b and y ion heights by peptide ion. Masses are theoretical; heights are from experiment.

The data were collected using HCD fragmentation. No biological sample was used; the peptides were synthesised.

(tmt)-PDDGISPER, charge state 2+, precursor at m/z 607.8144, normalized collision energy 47
(175.119 : 100) (y1)
(658.352 : 85) (y6)
(614.298 : 54) (b4)
(557.277 : 51) (b3)
(442.250 : 30) (b2)
(773.379 : 24) (y7)
(401.214 : 23) (y3)
(727.382 : 17) (b5)
(488.246 : 10) (y4)
(814.414 : 10) (b6)
(601.330 : 4) (y5)
(888.406 : 4) (y8)
(304.162 : 3) (y2)

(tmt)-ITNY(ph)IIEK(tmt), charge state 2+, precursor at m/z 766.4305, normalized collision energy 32
(343.254 : 100) (b1)
(376.276 : 78) (y1)
(505.318 : 41) (y2)
(1189.607 : 33) (y7)
(444.302 : 31) (b2)
(618.402 : 31) (y3)
(731.486 : 21) (y4)
(801.375 : 19) (b4)
(558.345 : 17) (b3)
(914.459 : 17) (b5)
(1156.585 : 15) (b7)
(1027.543 : 12) (b6)
(1088.559 : 11) (y6)
(974.516 : 8) (y5)
(595.307 : 2) (y7²⁺)

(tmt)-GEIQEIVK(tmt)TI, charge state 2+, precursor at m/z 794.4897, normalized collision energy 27
(678.419 : 100) (b8²⁺)
(728.942 : 71) (b9²⁺)
(416.234 : 27) (b2)
(786.419 : 26) (b5)
(529.318 : 23) (b3)
(590.407 : 23) (y3)
(802.560 : 19) (y5)
(689.476 : 18) (y4)
(1059.661 : 17) (y7)
(657.377 : 16) (b4)
(998.572 : 15) (b7)
(899.504 : 13) (b6)
(931.603 : 10) (y6)
(1172.745 : 10) (y8)
(287.192 : 7) (b1)
(1301.788 : 4) (y9)

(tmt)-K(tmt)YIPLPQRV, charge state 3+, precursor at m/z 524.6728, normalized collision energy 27
(432.291 : 100) (b3²⁺)
(709.436 : 32) (y6)
(537.360 : 23) (b5²⁺)
(375.749 : 9) (b2²⁺)
(294.218 : 5) (b1²⁺)
(499.299 : 5) (y4)

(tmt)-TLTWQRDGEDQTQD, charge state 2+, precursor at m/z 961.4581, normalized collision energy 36
(716.357 : 100) (b10²⁺)
(331.218 : 29) (b1)
(565.811 : 24) (b7²⁺)
(545.350 : 20) (b3)
(444.302 : 19) (b2)
(859.488 : 13) (b5)
(894.939 : 13) (b13²⁺)
(731.429 : 12) (b4)
(658.843 : 11) (b9²⁺)
(830.910 : 11) (b12²⁺)
(780.386 : 10) (b11²⁺)
(1478.614 : 8) (y12)
(262.103 : 6) (y2)
(1063.429 : 5) (y9)
(1377.567 : 5) (y11)
(1431.707 : 5) (b10)
(1591.698 : 5) (y13)
(1130.616 : 4) (b7)
(134.045 : 2) (y1)

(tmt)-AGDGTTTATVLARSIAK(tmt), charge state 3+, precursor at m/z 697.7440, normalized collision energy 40
(473.256 : 100) (b3)
(376.276 : 69) (y1)
(447.313 : 63) (y2)
(647.429 : 50) (y4)
(809.988 : 48) (y14²⁺)
(301.207 : 38) (b1)
(560.397 : 21) (y3)
(631.325 : 21) (b5)
(732.373 : 21) (b6)
(1005.505 : 18) (b9)
(867.502 : 16) (y15²⁺)
(896.012 : 16) (y16²⁺)
(904.457 : 15) (b8)
(530.277 : 14) (b4)
(358.229 : 13) (b2)
(833.420 : 12) (b7)
(722.901 : 8) (b13²⁺)
(874.567 : 7) (y6)
(402.269 : 6) (y5²⁺)
(629.906 : 6) (y10²⁺)
(1104.573 : 6) (b10)
(1187.767 : 6) (y9)
(437.787 : 5) (y6²⁺)
(494.329 : 5) (y7²⁺)
(680.430 : 5) (y11²⁺)
(730.954 : 5) (y12²⁺)
(1258.804 : 5) (y10)
(543.863 : 4) (y8²⁺)
(594.387 : 4) (y9²⁺)
(803.530 : 4) (y5)
(987.651 : 4) (y7)
(766.418 : 3) (b14²⁺)
(822.960 : 3) (b15²⁺)
(1217.657 : 3) (b11)
(1359.852 : 3) (y11)
(1460.900 : 3) (y12)
(781.477 : 2) (y13²⁺)
(1288.695 : 2) (b12)

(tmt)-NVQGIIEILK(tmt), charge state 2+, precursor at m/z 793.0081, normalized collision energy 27
(376.276 : 100) (y1)
(443.282 : 91) (b2)
(741.446 : 74) (b5)
(571.340 : 71) (b3)
(344.213 : 67) (b1)
(489.360 : 61) (y2)
(844.570 : 61) (y5)
(602.444 : 52) (y3)
(731.486 : 50) (y4)
(1014.676 : 42) (y7)
(854.530 : 41) (b6)
(983.572 : 38) (b7)
(1142.735 : 35) (y8)
(1096.656 : 29) (b8)
(1209.740 : 27) (b9)
(628.362 : 24) (b4)
(957.655 : 9) (y6)

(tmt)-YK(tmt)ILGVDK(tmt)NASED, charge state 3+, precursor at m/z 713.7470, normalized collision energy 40
(624.392 : 100) (b7²⁺)
(432.291 : 88) (b3²⁺)
(375.749 : 87) (b2²⁺)
(488.833 : 74) (b4²⁺)
(517.344 : 58) (b5²⁺)
(892.457 : 48) (y6)
(393.234 : 38) (b1)
(750.491 : 36) (b2)
(1163.574 : 34) (y9)
(1007.484 : 25) (y7)
(863.576 : 20) (b3)
(976.660 : 19) (b4)
(1276.658 : 19) (y10)
(1247.776 : 16) (b7)
(1033.681 : 12) (b5)
(874.004 : 9) (y12²⁺)
(1106.553 : 9) (y8)
(1389.742 : 9) (y11)
(134.045 : 8) (y1)
(566.878 : 8) (b6²⁺)
(1132.749 : 7) (b6)

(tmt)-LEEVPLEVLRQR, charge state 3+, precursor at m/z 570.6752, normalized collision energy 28
(555.343 : 100) (y9²⁺)
(336.219 : 76) (y5²⁺)
(700.408 : 59) (b4)
(601.339 : 53) (b3)
(175.119 : 41) (y1)
(768.453 : 35) (b11²⁺)
(505.809 : 24) (y8²⁺)
(619.864 : 18) (y10²⁺)
(684.386 : 18) (y11²⁺)
(303.178 : 12) (y2)
(343.254 : 12) (b1)
(472.297 : 12) (b2)
(704.424 : 12) (b10²⁺)
(1039.587 : 12) (b7)

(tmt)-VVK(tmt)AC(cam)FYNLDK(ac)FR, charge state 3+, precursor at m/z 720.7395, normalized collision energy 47
(492.293 : 100) (y3)
(329.239 : 79) (b1)
(175.119 : 76) (y1)
(428.307 : 35) (b2)
(508.820 : 35) (b5²⁺)
(393.286 : 17) (b3²⁺)
(428.805 : 17) (b4²⁺)
(322.187 : 16) (y2)
(582.354 : 13) (b6²⁺)
(607.320 : 11) (y4)
(720.907 : 10) (b8²⁺)
(663.886 : 8) (b7²⁺)
(720.404 : 8) (y5)
(834.447 : 8) (y6)
(997.510 : 8) (y7)
(1375.646 : 5) (y10)
(785.565 : 4) (b3)
(1144.579 : 4) (y8)
(1304.609 : 4) (y9)
(856.602 : 3) (b4)
(834.963 : 2) (b10²⁺)
(1016.633 : 2) (b5)